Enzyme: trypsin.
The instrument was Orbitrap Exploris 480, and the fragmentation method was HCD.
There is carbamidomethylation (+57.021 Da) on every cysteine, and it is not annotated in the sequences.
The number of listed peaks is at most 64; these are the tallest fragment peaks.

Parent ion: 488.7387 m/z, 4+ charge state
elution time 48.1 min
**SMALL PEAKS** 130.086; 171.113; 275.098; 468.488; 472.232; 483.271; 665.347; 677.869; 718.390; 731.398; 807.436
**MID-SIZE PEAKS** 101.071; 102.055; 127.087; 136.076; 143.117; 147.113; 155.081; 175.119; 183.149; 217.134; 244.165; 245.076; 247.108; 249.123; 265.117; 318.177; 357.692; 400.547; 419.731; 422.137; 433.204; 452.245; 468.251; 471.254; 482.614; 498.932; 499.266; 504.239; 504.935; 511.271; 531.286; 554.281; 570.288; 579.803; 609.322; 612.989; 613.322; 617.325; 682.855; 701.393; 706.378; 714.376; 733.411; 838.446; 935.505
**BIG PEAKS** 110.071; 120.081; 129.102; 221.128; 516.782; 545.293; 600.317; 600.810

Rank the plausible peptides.
EYM[Oxidation]TGPVHGIHPLAN[Deamidated]GGGK (prob. 98%)

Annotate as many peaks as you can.
ion	m/z
y1-H2O	129.102
imm H	110.071
y8++	357.692
imm Y	136.076
y15+++	471.254
a1	102.055
y6	504.239
y12++	579.803
a2	265.117
y8	714.376
y16+++	504.935
y14+++	452.245
b3-H2O	422.137
y4	318.177
y1	147.113
y5	433.204
y15++	706.378
y11++	511.271
y7	617.325
y1-NH3	130.086
y14++	677.869

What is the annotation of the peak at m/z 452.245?
It is y14+++ at m/z 452.245: the last 14 residues (PVHGIHPLANGGGK), charge 3+.

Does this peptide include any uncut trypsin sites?
No missed sites.

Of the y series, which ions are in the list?
y1, y4, y5, y6, y7, y8, y11, y12, y14, y15 and y16.